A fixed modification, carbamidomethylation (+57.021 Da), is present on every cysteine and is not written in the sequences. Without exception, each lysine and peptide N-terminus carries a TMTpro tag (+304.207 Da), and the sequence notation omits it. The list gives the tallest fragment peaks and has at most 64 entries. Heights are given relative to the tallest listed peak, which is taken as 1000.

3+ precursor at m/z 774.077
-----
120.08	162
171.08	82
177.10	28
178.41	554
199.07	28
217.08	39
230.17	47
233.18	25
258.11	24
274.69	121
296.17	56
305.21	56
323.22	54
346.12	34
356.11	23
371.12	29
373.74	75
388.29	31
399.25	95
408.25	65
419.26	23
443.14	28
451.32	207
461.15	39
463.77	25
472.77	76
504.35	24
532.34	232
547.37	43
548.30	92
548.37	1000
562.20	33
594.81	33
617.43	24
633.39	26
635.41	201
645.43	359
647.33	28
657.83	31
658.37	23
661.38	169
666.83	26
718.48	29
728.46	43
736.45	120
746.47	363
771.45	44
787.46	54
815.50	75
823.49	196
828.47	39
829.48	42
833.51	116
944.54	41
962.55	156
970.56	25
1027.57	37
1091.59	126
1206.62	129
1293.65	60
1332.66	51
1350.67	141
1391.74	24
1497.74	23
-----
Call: GGLLTSEEDSGFSTSPK
Posterior probability: 99%
Alternatives: none in contention
Modifications: only the fixed ones | Molecular formula: C88[13C]14H164N20[15N]4O36 | Backbone bonds with an ion: 15 of 16 | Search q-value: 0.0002 | From protein: Zinc finger protein 148 (ZNF148, Q9UQR1) | Neutral mass: 2319.209 Da
Annotated peaks:
451.32: y1
548.37: y2
274.69: y2(2+)
635.41: y3
736.45: y4
823.49: y5
970.56: y6
1027.57: y7
419.26: b2
532.34: b3
645.43: b4
746.47: b5
833.51: b6
962.55: b7
1091.59: b8
1206.62: b9
1293.65: b10
1350.67: b11
1497.74: b12
728.46: b5-H2O
815.50: b6-H2O
944.54: b7-H2O
1332.66: b11-H2O
504.35: a3
617.43: a4
718.48: a5
199.07: int. SE-H2O
217.08: int. SE
346.12: int. SEE
461.15: int. SEED
120.08: immonium F
305.21: whole tag

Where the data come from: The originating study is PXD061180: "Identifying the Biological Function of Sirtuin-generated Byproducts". The analysed material came from Homo sapiens. Protease: trypsin. The spectra come from Orbitrap Fusion Lumos, and fragmentation was by HCD.